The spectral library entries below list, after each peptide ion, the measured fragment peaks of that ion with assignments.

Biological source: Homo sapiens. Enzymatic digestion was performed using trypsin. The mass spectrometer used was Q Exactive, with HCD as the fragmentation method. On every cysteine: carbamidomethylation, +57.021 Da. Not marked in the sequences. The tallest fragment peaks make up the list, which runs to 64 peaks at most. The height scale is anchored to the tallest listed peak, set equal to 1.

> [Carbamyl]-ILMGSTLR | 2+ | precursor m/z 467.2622
120.081   0.11
123.117   0.02
129.102   0.74 "a1"
133.065   0.02
136.076   0.14
147.113   0.01
148.357   0.02
157.097   0.69 "b1"
158.092   0.01 "y1-NH3"
169.133   0.02
173.530   0.01
175.119   0.18 "y1"
179.387   0.01
186.087   0.01
199.180   0.13
201.123   0.02
215.139   0.02 "internal TL"
217.137   0.07
225.159   0.01
227.175   0.06
228.097   0.01
228.134   0.02
242.150   0.01
242.186   0.02 "a2"
243.134   0.01
252.786   0.01
253.304   0.01
270.181   0.26 "b2"
271.175   0.01 "y2-NH3"
288.202   0.02 "y2"
299.170   0.01
309.239   0.04
326.145   0.02
333.156   0.01
335.255   0.05
341.182   0.02
362.026   0.02
363.024   0.01
364.023   0.02
364.221   0.02
372.225   0.01 "y3-NH3"
379.162   0.01
385.643   0.01
389.250   0.02 "y3"
412.914   0.01
434.086   0.02
439.228   0.02
449.359   0.02
476.282   0.07 "y4"
515.293   0.02 "y5-H2O"
516.276   0.02 "y5-NH3"
533.303   0.83 "y5"
620.318   0.02
646.334   0.01
647.318   0.02 "y6-NH3"
664.344   1.00 "y6"
759.418   0.02
760.407   0.02 "y7-NH3"
777.427   0.59 "y7"
Match confidence: 90%

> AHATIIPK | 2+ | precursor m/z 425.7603
120.081   0.14
127.086   0.02
129.098   0.02
129.102   0.36 "y1-H2O"
130.086   0.10 "y1-NH3"
136.075   0.12
136.087   0.09
139.039   0.09
140.070   0.02
147.112   0.33 "y1"
155.070   0.03
158.092   0.02
166.061   0.11
175.119   0.13
181.108   0.18 "a2"
181.133   0.02
187.144   0.02 "internal TI-CO"
188.969   0.05
192.076   0.24
197.128   0.02 "internal TI-H2O"
199.108   0.02
203.102   0.10
204.964   0.02
206.979   0.02
209.103   0.66 "b2"
209.127   0.04
215.138   0.02 "internal TI"
226.155   0.28 "y2-H2O"
227.139   0.02 "y2-NH3"
231.097   0.02
241.917   0.02
244.165   1.00 "y2"
248.989   0.05
268.165   0.20 "internal ATI-H2O"
280.140   0.12 "b3"
286.175   0.09 "internal ATI"
301.656   0.02
304.980   0.03
312.177   0.02
322.991   0.06
325.810   0.07
343.822   0.02
357.249   0.05 "y3"
363.177   0.10 "b4-H2O"
365.193   0.02
371.265   0.02
381.187   0.15 "b4"
381.212   0.05
390.241   0.22 "y7++"
399.259   0.05 "internal ATII"
405.224   0.02
423.235   0.02 "internal HATI"
448.266   0.02
466.276   0.06 "a5"
476.261   0.26 "b5-H2O"
494.271   0.20 "b5"
536.319   0.10
571.381   0.03 "y5"
579.360   0.03 "a6"
589.344   0.06 "b6-H2O"
607.356   0.13 "b6"
619.275   0.10
638.322   0.02
642.416   0.23 "y6"
Match confidence: 99%

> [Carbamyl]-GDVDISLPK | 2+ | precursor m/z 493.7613
120.081   0.18
127.050   0.06
129.098   0.01
129.102   0.20 "y1-H2O"
130.065   0.01
130.086   0.07 "y1-NH3"
133.060   0.01
136.076   0.05
141.102   0.02
145.061   0.03
147.113   0.20 "y1"
155.081   0.01
157.097   0.03
158.092   0.02
169.097   0.02
173.055   0.11
173.128   0.03 "internal IS-CO"
175.119   0.06
183.149   0.01
187.108   0.17 "internal DV-CO"
201.123   0.10 "internal IS"
209.129   0.01
214.118   0.06
215.103   0.11 "internal DV"
215.139   0.02
216.061   0.22 "b2"
216.134   0.01
226.118   0.02
226.155   0.09 "y2-H2O"
227.103   0.05
229.118   0.09 "internal DI"
233.165   0.03
244.130   0.02
244.165   1.00 "y2"
250.144   0.03
272.124   0.03
287.135   0.18 "a3"
294.182   0.02
298.140   0.18 "internal DIS-H2O"
315.130   0.12 "b3"
316.151   0.07 "internal DIS"
330.129   0.08 "internal DVD"
357.249   0.10 "y3"
383.704   0.02
387.151   0.05
394.152   0.02
397.208   0.03
398.037   0.02
411.224   0.06
413.237   0.02
428.136   0.02
430.155   0.05 "b4"
442.241   0.07
444.281   0.14 "y4"
463.255   0.02
557.365   0.19 "y5"
573.353   0.02
643.431   0.02
672.392   0.53 "y6"
771.461   0.09 "y7"
886.488   0.02 "y8"
Match confidence: 90%

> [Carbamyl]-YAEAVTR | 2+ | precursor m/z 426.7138
120.081   0.09
127.087   0.03
129.102   0.05
130.086   0.02
133.043   0.03
136.076   1.00 "Imm-Y"
147.113   0.03
152.320   0.02
155.081   0.02
158.092   0.03 "y1-NH3"
162.055   0.03
169.133   0.02
171.112   0.02 "internal AV"
173.092   0.05 "internal AE-CO"
173.128   0.07 "internal VT-CO"
175.119   0.19 "y1"
179.081   0.66 "a1"
183.149   0.03
185.165   0.05
201.087   0.09 "internal AE"
201.123   0.08 "internal VT"
207.076   0.37 "b1"
207.113   0.33
211.144   0.02
213.159   0.02
216.123   0.03
233.092   0.04
235.107   0.16
249.123   0.02
254.149   0.02
255.144   0.02
259.140   0.10 "y2-NH3"
261.087   0.02
271.158   0.04
272.124   0.05 "internal AEA"
276.166   0.13 "y2"
277.117   0.02
278.113   0.12 "b2"
321.173   0.04
333.122   0.02
358.207   0.03 "y3-NH3"
364.150   0.04
375.234   0.17 "y3"
377.744   0.09
390.129   0.02
391.161   0.05
407.155   0.03 "b3"
429.245   0.02 "y4-NH3"
444.255   0.02
446.272   0.51 "y4"
464.663   0.02
504.244   0.02
515.755   0.02
541.309   0.11
544.286   0.03
544.345   0.05
557.303   0.10 "y5-H2O"
575.314   0.72 "y5"
628.340   0.03 "y6-H2O"
641.340   0.06
646.351   0.79 "y6"
654.393   0.02
657.429   0.03
725.430   0.22
Match confidence: 85%

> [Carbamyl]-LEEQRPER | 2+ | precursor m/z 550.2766
120.082   0.02
129.098   0.02
129.103   0.13 "a1"
130.087   0.02
133.801   0.02
134.841   0.03
136.077   0.03
136.499   0.05
136.561   0.02
137.631   0.01
147.114   0.02
157.098   0.06 "b1"
158.094   0.02 "y1-NH3"
175.112   0.02
175.120   0.18 "y1"
187.144   0.03
199.182   0.02
215.139   0.03
225.045   0.02
239.095   0.04
243.135   0.03
272.187   0.01
286.139   0.02 "b2"
292.130   0.01
299.063   0.01
334.186   0.02 "y5-H2O++"
343.190   0.18 "y5++"
352.198   0.03
383.204   0.01 "y3-H2O"
384.188   0.02 "y3-NH3"
394.242   0.03
401.214   0.12 "y3"
407.711   0.07 "y6++"
442.219   0.03
472.233   0.02 "y7++"
477.226   0.01
511.256   0.01
519.771   0.01
520.261   0.03
528.775   0.59
533.290   0.01
534.296   0.01
540.289   0.05 "y4-NH3"
541.764   1.00 "p-NH3++"
554.257   0.01
656.333   0.01
668.348   0.04 "y5-NH3"
682.315   0.02 "b5-NH3"
699.343   0.02 "b5"
745.374   0.02
746.374   0.05
754.377   0.01
797.389   0.07 "y6-NH3"
880.409   0.01
882.424   0.02
883.424   0.02
908.412   0.04 "b7-NH3"
925.439   0.04 "b7"
926.430   0.08 "y7-NH3"
943.443   0.02
Match confidence: 90%